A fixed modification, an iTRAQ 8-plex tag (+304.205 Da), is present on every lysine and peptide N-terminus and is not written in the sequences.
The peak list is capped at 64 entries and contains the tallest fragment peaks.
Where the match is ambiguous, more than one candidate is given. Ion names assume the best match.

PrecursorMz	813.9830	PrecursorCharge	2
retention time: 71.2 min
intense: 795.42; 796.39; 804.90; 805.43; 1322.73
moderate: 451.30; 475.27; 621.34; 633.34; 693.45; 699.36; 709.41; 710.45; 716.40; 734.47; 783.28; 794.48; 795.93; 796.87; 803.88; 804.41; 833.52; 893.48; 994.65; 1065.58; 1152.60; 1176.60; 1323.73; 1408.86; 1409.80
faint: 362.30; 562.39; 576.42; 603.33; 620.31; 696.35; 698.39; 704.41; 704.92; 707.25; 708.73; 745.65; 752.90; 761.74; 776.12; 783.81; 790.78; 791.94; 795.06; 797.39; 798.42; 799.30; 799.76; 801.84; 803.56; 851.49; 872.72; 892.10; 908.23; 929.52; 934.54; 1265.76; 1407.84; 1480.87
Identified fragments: 451.30 y1 +K, 693.45 y4 +GGQ, 794.48 y5 +T, 893.48 y6 +V, 994.65 y7 +T, 1065.58 y8 +A, 1152.60 y9 +S, 1265.76 y10 +L, 362.30 b1 +G, 475.27 b2 +L, 562.39 b3 +S, 633.34 b4 +A, 734.47 b5 +T, 833.52 b6 +V, 934.54 b7 +T, 1176.60 b10 +GGQ, 716.40 b5-H2O, 805.43 prec-H2O^2
Peptide call: GLSATVTGGQK (confident)
Chemical formula: C56[13C]14H123N19[15N]2O22
Species: Homo sapiens
Neutral mass: 1625.951 Da

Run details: Derived from Homo sapiens. Sample details: material: brain frontal lobe extract; clinical group: non-dementia postmortem; extract: streptavidin affinity capture eluate with biotinylated somatostatin peptide baits; mixed baits: SST28, SST14, SST14Δ7–10 control. For digestion, trypsin was used. Fragmentation was carried out by CID, with Orbitrap Fusion ETD as the instrument. Low-resolution MS/MS; allow 0.5 m/z on fragment masses.